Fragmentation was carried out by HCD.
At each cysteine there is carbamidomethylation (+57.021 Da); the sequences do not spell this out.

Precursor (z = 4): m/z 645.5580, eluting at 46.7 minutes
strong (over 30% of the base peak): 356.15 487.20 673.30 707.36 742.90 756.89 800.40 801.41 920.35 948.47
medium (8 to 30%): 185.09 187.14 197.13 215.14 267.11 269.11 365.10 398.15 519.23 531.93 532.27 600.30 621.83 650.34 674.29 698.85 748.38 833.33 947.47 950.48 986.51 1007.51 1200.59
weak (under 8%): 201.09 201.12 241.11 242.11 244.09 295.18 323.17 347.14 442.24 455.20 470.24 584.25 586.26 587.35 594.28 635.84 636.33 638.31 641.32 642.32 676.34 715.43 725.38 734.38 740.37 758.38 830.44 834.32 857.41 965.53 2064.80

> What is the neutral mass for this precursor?
M = (m/z − 1.00728) × 4 = 2578.203 Da.

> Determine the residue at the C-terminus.
A (alanine).

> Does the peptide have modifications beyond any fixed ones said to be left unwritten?
Modifications to report: none.

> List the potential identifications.
LTVDKSRWQQGNVFSCSVMHEA
Estimated confidence: 0.99

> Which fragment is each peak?
mz,ion
187.14,a2
197.13,b2-H2O
201.09,y2-H2O
201.12,internal-TV
215.14,b2
241.11,internal-MH-CO
267.11,internal-HE
269.11,internal-MH
347.14,internal-CSV
356.15,y3
398.15,internal-MHE
455.20,internal-SVMH
487.20,y4
586.26,y5
621.83,b10++
641.32,b11-H2O++
650.34,b11++
673.30,y6
698.85,b12-NH3++
707.36,b12++
748.38,b13-NH3++
756.89,b13++
830.44,b14++
833.33,y7
920.35,y8

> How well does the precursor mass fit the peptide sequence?
A theoretical m/z of 645.5587 puts the error at -1.1 ppm.